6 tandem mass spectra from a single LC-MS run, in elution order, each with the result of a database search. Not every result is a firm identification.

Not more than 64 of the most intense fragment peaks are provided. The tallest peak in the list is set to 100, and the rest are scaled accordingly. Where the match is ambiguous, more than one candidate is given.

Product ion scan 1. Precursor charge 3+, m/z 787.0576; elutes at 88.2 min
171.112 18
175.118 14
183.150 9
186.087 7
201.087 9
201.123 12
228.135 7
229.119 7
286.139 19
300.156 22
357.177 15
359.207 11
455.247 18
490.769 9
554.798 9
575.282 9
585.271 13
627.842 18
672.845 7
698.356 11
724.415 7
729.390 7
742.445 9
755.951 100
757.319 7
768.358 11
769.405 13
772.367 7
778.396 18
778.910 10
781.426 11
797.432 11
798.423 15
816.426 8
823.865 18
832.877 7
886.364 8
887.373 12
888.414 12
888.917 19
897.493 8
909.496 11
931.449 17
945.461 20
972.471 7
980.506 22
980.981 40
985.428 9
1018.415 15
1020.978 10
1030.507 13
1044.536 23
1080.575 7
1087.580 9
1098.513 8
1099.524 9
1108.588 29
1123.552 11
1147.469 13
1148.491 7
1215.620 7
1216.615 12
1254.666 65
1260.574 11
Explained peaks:
175.118,y1+ +R
757.319,y5+
886.364,y6+ +E
985.428,y7+ +V
1098.513,y8+ +I
768.358,y12++
888.917,y14++ +LQ
945.461,y15++ +L
980.981,y16++ +A
1030.507,y17++ +V
1123.552,y19++ +GE
171.112,b2+ +LG
300.156,b3+ +E
823.865,y13-NH3++
972.471,y16-NH3++
286.139,internal-GEV
357.177,internal-GEVA
1099.524,y8+ M+1
Match: LGEVALLQGN(deam)HQIVEMC(cam)YQR (prob. 60%); LGEVALLQGNHQ(deam)IVEMC(cam)YQR (prob. 25%); LGEVALLQ(deam)GNHQIVEMC(cam)YQR (prob. 5%)

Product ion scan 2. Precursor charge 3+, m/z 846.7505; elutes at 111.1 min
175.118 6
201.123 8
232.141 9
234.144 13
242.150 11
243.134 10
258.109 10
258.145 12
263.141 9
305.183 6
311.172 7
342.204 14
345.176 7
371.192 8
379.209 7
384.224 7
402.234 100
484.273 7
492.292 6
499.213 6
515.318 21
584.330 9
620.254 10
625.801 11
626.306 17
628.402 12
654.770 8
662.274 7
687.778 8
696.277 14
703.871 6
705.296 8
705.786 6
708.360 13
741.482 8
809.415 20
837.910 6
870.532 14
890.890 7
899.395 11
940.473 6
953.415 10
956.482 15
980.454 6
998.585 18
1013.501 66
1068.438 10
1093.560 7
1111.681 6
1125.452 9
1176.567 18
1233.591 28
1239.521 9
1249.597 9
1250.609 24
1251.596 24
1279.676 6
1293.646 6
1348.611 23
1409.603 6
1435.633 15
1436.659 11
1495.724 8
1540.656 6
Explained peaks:
234.144,y2+ +SK
305.183,y3+ +A
402.234,y4+ +P
515.318,y5+ +I
628.402,y6+ +L
741.482,y7+ +L
870.532,y8+ +E
998.585,y9+ +Q
1111.681,y10+ +I
953.415,b9+
1068.438,b10+ +D
1125.452,b11+ +G
1239.521,b12+ +N
620.254,b12++
1540.656,b15+ +STI
899.395,b17++ +QE
384.224,y4-H2O+
654.770,b13-H2O++
705.296,b14-H2O++
705.786,b14-NH3++
890.890,b17-NH3++
371.192,internal-IQE
484.273,internal-IQEL
Match: N(deam)GPGFHNDIDGNSTIQELLIPASK (prob. 80%); NGPGFHN(deam)DIDGNSTIQELLIPASK (prob. 10%)

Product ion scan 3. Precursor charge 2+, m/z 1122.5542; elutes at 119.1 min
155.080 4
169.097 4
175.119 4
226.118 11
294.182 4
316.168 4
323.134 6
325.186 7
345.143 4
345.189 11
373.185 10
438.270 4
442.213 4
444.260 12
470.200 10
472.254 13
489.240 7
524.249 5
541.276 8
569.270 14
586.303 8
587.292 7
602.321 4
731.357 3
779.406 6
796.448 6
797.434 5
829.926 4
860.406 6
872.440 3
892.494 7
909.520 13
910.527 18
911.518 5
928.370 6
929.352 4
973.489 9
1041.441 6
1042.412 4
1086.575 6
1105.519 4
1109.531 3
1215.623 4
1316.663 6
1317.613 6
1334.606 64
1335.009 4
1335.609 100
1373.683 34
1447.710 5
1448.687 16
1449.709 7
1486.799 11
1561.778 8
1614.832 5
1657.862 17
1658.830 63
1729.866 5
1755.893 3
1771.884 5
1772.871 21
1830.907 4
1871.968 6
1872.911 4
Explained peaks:
294.182,y2+ +FK
1335.609,y11+
1448.687,y12+ +I
1561.778,y13+ +L
1658.830,y14+ +P
829.926,y14++
1772.871,y15+ +N
1871.968,y16+ +V
155.080,b2+ +GP
226.118,b3+ +A
373.185,b4+ +F
472.254,b5+ +V
586.303,b6+ +N
796.448,b8+ +PL
909.520,b9+ +I
1317.613,y11-H2O+
569.270,b6-NH3+
779.406,b8-NH3+
892.494,b9-NH3+
169.097,internal-PA
316.168,internal-PAF
Match: GPAFVNPLIPEN(deam)AEEEELFK (prob. 75%); other (prob. 25%)

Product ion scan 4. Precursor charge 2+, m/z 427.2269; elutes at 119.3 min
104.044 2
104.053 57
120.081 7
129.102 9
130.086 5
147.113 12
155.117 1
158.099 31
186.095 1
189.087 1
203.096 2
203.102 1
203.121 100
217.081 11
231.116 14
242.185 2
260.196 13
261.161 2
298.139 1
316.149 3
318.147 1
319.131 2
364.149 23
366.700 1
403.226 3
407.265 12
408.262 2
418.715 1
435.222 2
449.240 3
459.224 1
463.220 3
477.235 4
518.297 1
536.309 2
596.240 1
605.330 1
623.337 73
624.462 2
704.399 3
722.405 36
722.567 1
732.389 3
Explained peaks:
147.113,y1+ +K
260.196,y2+ +L
407.265,y3+ +F
536.309,y4+ +E
623.337,y5+ +S
722.405,y6+ +V
231.116,b2+ +MV
318.147,b3+ +S
129.102,y1-H2O+
130.086,y1-NH3+
242.185,y2-H2O+
518.297,y4-H2O+
605.330,y5-H2O+
704.399,y6-H2O+
203.121,a2+
418.715,precursor-NH3++
189.087,internal-SE-CO
217.081,internal-SE
261.161,internal-FL
298.139,internal-VSE-H2O
316.149,internal-VSE
364.149,internal-SEF
463.220,internal-VSEF
477.235,internal-SEFL
104.053,imm M
120.081,imm F
Match: MVSEFLK (prob. 99%)

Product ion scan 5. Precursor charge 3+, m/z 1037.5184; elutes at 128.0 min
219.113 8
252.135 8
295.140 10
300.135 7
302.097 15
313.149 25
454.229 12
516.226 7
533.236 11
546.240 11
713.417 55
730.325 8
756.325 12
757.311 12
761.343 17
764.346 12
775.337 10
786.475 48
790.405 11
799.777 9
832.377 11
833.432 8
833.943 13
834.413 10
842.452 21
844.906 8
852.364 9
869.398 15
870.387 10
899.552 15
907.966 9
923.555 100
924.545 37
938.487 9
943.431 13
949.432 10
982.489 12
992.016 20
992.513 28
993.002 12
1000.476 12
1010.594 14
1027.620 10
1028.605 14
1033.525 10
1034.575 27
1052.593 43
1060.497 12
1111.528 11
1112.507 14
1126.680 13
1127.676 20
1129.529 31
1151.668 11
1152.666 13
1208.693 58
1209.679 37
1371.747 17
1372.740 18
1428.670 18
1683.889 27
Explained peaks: none made
Match: unassigned

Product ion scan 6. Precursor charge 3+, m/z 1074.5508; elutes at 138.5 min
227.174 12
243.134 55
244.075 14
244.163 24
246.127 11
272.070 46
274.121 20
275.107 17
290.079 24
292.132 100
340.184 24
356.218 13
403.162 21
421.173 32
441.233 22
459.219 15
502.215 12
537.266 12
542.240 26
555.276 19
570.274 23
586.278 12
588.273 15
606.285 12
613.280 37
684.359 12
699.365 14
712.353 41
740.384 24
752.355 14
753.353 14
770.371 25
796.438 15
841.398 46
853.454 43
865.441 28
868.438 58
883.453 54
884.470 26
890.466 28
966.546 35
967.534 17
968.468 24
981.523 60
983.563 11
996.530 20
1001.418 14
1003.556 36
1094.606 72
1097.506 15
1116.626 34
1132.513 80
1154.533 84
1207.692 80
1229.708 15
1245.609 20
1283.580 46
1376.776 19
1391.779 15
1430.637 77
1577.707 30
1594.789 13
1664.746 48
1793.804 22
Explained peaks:
292.132,y2+ +C(cam)L
421.173,y3+ +E
1132.513,y10+
1245.609,y11+ +L
227.174,b2+ +II
796.438,b7+
853.454,b8+ +G
966.546,b9+ +L
1094.606,b10+ +Q
1207.692,b11+ +L
1391.779,b13+ +PS
274.121,y2-H2O+
403.162,y3-H2O+
340.184,internal-PLE
441.233,internal-PTLE
542.240,internal-PLESD
555.276,internal-PSPTAT
570.274,internal-PTLEE
586.278,internal-PTATSQ
613.280,internal-PLESDA
Match: IIPTLEEGLQLPSPTATSQLPLESDAVEC(cam)L (prob. 90%)

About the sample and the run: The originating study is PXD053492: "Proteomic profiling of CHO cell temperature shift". The biological material was derived from Cricetulus griseus. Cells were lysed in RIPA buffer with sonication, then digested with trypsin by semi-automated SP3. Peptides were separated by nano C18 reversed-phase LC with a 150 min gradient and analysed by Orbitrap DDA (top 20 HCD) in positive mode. Digest: trypsin. The fragmentation method was HCD, and the measurements were made on Orbitrap Eclipse.